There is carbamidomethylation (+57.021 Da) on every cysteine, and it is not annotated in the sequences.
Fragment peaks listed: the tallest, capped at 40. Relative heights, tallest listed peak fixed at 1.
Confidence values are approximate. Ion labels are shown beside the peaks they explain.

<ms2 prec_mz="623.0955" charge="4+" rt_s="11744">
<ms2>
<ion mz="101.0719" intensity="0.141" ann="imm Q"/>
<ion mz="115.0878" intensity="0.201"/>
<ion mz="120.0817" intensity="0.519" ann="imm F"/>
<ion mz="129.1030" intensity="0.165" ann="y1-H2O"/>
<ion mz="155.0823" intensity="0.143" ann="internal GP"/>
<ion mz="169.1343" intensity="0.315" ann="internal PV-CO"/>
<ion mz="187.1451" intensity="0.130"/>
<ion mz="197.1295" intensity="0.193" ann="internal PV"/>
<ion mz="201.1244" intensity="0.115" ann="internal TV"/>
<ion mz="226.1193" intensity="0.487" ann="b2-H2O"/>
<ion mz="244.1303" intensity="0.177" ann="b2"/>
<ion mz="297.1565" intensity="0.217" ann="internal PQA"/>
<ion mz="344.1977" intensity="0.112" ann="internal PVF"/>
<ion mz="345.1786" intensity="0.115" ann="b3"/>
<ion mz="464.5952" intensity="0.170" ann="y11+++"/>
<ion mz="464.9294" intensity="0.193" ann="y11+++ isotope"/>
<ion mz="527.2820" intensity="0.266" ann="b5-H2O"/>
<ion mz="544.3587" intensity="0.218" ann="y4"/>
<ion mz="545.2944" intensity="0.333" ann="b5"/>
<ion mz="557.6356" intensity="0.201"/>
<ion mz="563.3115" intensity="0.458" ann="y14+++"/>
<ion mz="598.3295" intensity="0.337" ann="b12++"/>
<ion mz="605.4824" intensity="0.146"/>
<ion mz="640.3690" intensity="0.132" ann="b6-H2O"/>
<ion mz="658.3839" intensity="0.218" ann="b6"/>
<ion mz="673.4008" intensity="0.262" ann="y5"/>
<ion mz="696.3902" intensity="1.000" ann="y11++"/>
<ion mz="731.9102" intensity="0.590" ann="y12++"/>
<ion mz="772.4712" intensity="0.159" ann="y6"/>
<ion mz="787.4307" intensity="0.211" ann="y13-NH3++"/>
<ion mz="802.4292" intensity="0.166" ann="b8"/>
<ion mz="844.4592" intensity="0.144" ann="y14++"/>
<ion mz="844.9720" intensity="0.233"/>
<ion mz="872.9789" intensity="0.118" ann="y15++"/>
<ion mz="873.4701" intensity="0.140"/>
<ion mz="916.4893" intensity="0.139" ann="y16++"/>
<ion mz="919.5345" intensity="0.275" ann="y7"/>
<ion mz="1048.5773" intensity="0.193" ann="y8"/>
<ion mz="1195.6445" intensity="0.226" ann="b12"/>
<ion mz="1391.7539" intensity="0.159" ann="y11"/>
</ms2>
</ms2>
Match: KDTVTISGPQAPVFEFVEQLRK (0.99)
Mass error: +8.2 ppm
Matched intensity: 89%
Cleavages seen: 14 of 21
From protein: Fatty acid synthase (FASN, P49327)
Species: Homo sapiens
Precursor neutral mass: 2488.353 Da

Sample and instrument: The biological material was derived from Homo sapiens. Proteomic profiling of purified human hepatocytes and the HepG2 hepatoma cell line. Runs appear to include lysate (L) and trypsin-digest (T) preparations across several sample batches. Recorded for this sample: method: Q Exactive, LC-MS/MS. Dissociation method: HCD.